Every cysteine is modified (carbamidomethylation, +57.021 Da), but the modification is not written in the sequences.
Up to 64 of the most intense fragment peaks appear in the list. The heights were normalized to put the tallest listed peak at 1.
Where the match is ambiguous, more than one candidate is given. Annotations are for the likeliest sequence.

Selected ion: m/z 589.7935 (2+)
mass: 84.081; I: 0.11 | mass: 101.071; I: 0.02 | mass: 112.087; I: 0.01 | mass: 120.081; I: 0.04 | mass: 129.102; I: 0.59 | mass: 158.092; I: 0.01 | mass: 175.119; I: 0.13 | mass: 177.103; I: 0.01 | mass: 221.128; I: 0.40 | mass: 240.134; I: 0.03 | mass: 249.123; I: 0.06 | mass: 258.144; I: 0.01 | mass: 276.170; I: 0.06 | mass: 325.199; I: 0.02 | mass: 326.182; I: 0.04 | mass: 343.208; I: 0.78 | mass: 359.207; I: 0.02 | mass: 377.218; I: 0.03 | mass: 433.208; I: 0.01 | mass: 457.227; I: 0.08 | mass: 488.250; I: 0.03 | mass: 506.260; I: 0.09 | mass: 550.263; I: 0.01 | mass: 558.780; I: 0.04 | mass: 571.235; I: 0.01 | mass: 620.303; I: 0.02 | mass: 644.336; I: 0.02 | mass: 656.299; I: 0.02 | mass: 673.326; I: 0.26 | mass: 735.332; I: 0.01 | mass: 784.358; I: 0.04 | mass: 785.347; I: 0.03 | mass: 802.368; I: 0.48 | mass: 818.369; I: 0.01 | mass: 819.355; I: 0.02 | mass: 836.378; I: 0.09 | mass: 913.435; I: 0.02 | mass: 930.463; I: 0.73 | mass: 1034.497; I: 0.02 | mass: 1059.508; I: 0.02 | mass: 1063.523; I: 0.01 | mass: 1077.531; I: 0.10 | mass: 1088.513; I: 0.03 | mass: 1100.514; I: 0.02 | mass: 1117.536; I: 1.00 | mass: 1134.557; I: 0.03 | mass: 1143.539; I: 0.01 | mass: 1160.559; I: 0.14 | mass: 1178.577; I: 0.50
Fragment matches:
* 343.208 = y3
* 930.463 = y8
* 1178.577 = parent
* 802.368 = y7
* 221.128 = a2
* 673.326 = y6
* 175.119 = y1
* 84.081 = imm K-NH3
* 1077.531 = y9
* 506.260 = b4
* 836.378 = b7
* 249.123 = b2
* 276.170 = int(FK)
* 326.182 = y3-NH3
* 784.358 = y7-H2O
* 120.081 = imm F
* 488.250 = b4-H2O
* 240.134 = int(KE-H2O)
* 377.218 = b3
* 785.347 = y7-NH3
* 913.435 = y8-NH3
* 325.199 = y3-H2O
* 819.355 = b7-NH3
* 359.207 = b3-H2O
* 656.299 = y6-NH3
* 620.303 = b5
* 258.144 = int(KE)
* 818.369 = b7-H2O
* 158.092 = y1-NH3
* 112.087 = imm R-NH3
What it could be:
- TFKENTDPAR (confidence 0.99)
Modifications: none
Chemical formula: C50H79N15O18
Precursor mass error: -0.3 ppm
Explained intensity: 67%
Cleavages seen: 7 of 9
From protein: Putative Surface associated S-layer protein (NCAV_0187, A0A2K5AP30)
Taxon: Candidatus Nitrosocaldus
Measured neutral mass: 1177.572 Da
Peptide ends: one end was not made by the enzyme

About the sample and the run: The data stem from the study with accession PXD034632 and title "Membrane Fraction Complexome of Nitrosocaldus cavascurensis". Origin (species): Candidatus Nitrosocaldus cavascurensis. Experimental condition: material: cell membrane fraction; medium: freshwater medium with 1 mM ammonium chloride and 1 mM pyruvate; setting: bioreactor batch culture at 68 °C, pH 7.0; extract: n-dodecyl-beta-D-maltoside solubilized membrane proteins, blue-native PAGE gel bands. The sample was digested using trypsin. Acquired on Q Exactive HF. Fragments with a clear isotope pattern were recalculated as singly charged ions.